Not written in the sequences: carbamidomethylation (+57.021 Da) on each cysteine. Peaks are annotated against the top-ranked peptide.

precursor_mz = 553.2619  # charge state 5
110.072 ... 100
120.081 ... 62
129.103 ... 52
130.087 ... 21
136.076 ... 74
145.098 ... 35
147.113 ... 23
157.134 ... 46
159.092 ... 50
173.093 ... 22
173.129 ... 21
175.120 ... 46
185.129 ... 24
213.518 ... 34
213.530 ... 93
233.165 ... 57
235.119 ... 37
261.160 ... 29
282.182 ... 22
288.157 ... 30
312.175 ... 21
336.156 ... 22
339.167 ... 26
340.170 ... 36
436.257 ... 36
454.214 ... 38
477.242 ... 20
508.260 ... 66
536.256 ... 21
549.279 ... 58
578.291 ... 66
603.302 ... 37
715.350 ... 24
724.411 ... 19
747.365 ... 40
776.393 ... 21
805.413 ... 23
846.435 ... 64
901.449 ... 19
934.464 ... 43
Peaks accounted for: 175.120 [y1], 477.242 [y4], 578.291 [y5], 715.350 [y6], 603.302 [b6], 110.072 [imm(H)], 136.076 [imm(Y)], 159.092 [imm(W)]
Peptide call: GTHHGLLANPHSIYSEM(+15.99)WHTQSSR [90%]
Modified residues: oxidation on M17 | Formula: C119H176N38O37S | Calculated mass: 2761.2779 Da | Mass error: -1.7 ppm | Intensity explained: 26% | Bond coverage: 5 of 23 | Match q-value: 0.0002 | From protein: Iron-sulfur clusters transporter ABCB7, mitochondrial (ABCB7, O75027) | Organism: Homo sapiens | Observed mass: 2761.273 Da | Residues the ladder does not order: G1-L6, L7-W18, Q21-S23

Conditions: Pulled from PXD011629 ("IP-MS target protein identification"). Proteolysis: trypsin. How were the ions fragmented? By HCD.